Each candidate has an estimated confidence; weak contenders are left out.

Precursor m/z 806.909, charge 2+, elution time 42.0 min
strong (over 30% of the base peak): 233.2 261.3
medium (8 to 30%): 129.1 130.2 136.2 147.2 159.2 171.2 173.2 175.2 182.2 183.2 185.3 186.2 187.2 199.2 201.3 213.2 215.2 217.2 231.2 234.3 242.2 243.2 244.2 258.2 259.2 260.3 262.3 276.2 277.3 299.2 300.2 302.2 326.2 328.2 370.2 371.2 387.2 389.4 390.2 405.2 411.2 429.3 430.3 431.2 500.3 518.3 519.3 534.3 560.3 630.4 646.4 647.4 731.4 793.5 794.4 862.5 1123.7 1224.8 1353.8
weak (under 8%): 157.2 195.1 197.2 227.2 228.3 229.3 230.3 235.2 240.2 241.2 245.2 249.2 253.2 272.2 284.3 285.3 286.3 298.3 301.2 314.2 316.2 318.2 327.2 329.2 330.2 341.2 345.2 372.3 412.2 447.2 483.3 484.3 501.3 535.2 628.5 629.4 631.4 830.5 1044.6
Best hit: FIETSEIFQEELK
Chance of being right: 0.99
Alternative assignments: none in contention
Modifications: none; Calculated mass: 1611.8032 Da; Share of listed intensity explained: 29%; Bond coverage: 8 of 12; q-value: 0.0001; Source protein: SWI/SNF-related matrix-associated actin-dependent regulator of chromatin subfamily E member 1 (412077, A0A7M7R5R3); Residues: 281-293; Order taken from the database: F1-I2, T4-I7
Fragment annotation: 129.1 = y(1)-18; 147.2 = y(1); 233.2 = a(2); 242.2 = y(2)-18; 243.2 = b(2)-18 or y(2)-17; 260.3 = y(2); 261.3 = b(2); 389.4 = y(3); 390.2 = b(3); 518.3 = y(4); 560.3 = b(5)-18; 628.5 = y(5)-18; 629.4 = y(5)-17; 646.4 = y(5); 793.5 = y(6); 1224.8 = b(10); 1353.8 = b(11)

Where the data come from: Origin (species): Apis mellifera. Hemolymph hemocytes pelleted, washed with EDTA-DPBS or EDTA-ABC, cell-surface shaving with trypsin 1 h at 37°C, supernatant further digested 16 h, Omix tip cleanup; nano LC (uPAC column) on Orbitrap Exploris 240, 60 min DDA shotgun. The proteins underwent trypsin digestion. MS/MS on Orbitrap Exploris 240, fragmentation by HCD. Fragments were measured at unit resolution, so match them within 0.5 m/z.